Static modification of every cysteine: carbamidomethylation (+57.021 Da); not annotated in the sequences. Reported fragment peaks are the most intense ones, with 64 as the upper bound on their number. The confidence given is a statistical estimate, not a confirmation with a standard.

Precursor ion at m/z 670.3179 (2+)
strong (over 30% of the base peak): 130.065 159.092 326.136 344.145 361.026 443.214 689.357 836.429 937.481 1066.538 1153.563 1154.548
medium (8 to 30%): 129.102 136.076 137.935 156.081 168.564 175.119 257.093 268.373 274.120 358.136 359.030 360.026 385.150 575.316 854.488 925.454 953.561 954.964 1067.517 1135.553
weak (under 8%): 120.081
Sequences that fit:
#1 WSETFNSDVVR | 0.99
Modified residues: none; Molecular formula: C59H86N16O20; Monoisotopic mass: 1338.6204 Da; Precursor error: +0.6 ppm; Intensity explained: 46%; Bond coverage: 7 of 10; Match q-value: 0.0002; Organism: Trichoplusia ni; Observed mass: 1338.621 Da; Stretches of unproven order: S7-V10
Interpreted peaks: Imm-F (120.081) | Imm-W (159.092) | y1 (175.119) | b2 (274.120) | b3-H2O (385.150) | y5 (575.316) | y6 (689.357) | y7 (836.429) | y8 (937.481) | y10-H2O (1135.553) | y10 (1153.563)

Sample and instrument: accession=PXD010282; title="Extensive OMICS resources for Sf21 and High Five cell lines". The study's record names Spodoptera frugiperda and Trichoplusia ni. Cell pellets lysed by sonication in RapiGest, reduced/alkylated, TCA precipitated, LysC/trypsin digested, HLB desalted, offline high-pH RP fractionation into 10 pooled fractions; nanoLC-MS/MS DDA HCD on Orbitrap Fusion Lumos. Conditions of this sample: strain: High Five; material: cells; extract: tryptic peptides, high pH reversed-phase prefractionated; method: MaxQuant Andromeda peak list, HCD FTMS. The digestion used trypsin. Charge deconvolution was applied to those fragments whose charge was readable.